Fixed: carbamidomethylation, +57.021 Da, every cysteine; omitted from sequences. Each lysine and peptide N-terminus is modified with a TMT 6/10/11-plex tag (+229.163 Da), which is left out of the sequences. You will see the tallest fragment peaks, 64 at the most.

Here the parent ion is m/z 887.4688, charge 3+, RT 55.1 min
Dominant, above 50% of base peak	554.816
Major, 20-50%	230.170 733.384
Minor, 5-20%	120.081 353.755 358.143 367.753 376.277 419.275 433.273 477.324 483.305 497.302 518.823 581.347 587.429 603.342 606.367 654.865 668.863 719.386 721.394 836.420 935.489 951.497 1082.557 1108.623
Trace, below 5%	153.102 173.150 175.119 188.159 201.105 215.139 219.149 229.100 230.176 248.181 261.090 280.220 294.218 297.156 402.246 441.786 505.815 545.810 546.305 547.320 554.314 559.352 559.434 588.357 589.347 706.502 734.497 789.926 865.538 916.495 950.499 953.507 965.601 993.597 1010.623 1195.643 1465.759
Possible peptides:
1) KFMQDPMEIFVDDETK 99%
Modifications: only the fixed ones | Elemental formula: C111[13C]12H193N22[15N]3O35S2 | Theoretical neutral mass: 2659.3846 Da | Intensity explained: 77% | Backbone bonds with an ion: 15 of 15 | Neutral mass: 2659.385 Da
Peaks accounted for: y1 376.277; y2 477.324; y3 606.367; y4 721.394; y5 836.420; y6 935.489; y7 1082.557; y8 1195.643; b1 587.429; b1²⁺ 294.218; b2 734.497; b2²⁺ 367.753; b3 865.538; b3²⁺ 433.273; b4 993.597; b4²⁺ 497.302; b5 1108.623; b5²⁺ 554.816; b6²⁺ 603.342; b7²⁺ 668.863; b8 1465.759; b8²⁺ 733.384; b9²⁺ 789.926; y3-H2O 588.357; b5-H2O²⁺ 545.810; b5-NH3²⁺ 546.305; a1 559.434; a2 706.502; a4 965.601; internal-PM-CO 201.105; internal-PM 229.100; internal-ME 261.090; internal-PME 358.143; imm. F 120.081; cleaved tag 230.170

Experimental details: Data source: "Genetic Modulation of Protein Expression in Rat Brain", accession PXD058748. The origin of the sample is Rattus norvegicus. Sample conditions: material: whole brain. The digesting enzyme was trypsin. Measured on Orbitrap Fusion (HCD).